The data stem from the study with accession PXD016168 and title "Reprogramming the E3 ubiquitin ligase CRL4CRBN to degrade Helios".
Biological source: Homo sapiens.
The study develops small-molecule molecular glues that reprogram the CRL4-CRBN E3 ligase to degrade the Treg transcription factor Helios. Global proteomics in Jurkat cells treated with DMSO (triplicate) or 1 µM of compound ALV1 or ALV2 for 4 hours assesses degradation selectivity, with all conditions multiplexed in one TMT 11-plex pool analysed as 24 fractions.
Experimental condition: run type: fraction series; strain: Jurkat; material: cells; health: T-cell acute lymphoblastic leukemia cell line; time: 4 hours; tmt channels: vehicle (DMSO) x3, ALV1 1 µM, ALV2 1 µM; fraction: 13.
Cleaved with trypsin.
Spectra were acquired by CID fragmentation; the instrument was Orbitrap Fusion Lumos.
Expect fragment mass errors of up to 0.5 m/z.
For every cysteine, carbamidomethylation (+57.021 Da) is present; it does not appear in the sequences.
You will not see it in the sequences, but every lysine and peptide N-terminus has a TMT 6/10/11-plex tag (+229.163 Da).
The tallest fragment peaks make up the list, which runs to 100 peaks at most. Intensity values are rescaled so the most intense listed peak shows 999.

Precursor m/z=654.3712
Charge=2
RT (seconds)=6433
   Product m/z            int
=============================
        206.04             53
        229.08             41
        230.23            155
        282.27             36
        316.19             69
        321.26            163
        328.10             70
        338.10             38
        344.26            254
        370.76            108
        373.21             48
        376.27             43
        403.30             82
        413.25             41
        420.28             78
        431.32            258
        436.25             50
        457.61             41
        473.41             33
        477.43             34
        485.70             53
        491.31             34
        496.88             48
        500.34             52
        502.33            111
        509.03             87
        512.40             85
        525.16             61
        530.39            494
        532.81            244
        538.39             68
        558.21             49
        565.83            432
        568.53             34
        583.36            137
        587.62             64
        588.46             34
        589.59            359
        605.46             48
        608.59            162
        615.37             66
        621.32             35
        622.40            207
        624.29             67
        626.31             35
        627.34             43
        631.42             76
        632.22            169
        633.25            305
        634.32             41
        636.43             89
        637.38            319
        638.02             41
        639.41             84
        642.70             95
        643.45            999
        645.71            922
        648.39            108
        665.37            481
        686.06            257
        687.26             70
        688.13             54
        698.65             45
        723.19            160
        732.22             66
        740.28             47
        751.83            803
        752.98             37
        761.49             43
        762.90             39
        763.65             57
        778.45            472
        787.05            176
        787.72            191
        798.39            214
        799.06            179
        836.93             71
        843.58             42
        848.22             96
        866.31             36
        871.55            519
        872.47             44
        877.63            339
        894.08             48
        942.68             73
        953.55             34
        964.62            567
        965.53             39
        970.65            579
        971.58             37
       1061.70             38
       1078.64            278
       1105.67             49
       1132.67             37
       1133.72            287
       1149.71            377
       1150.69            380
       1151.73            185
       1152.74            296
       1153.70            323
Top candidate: NSVLPMVYR
Match confidence: 0.99
Modifications: only the fixed ones; Calculated monoisotopic mass: 1306.7270 Da; Error: +0.6 ppm; Matched intensity: 44%; Organism: Homo sapiens; Stretches of unproven order: P5-M6
Matched peaks: 316.19 is a1; 321.26 is y2-NH3; 344.26 is b1; 403.30 is a2; 413.25 is b2-H2O; 420.28 is y3-NH3; 431.32 is b2; 502.33 is a3; 512.40 is b3-H2O; 530.39 is b3; 643.45 is b4; 645.71 is precursor-H2O++; 648.39 is y5-NH3; 665.37 is y5; 761.49 is y6-NH3; 778.45 is y6; 843.58 is a6; 871.55 is b6; 872.47 is b6 isotope; 877.63 is y7; 953.55 is b7-NH3; 964.62 is y8; 965.53 is y8 isotope; 970.65 is b7; 971.58 is b7 isotope; 1105.67 is a8; 1133.72 is b8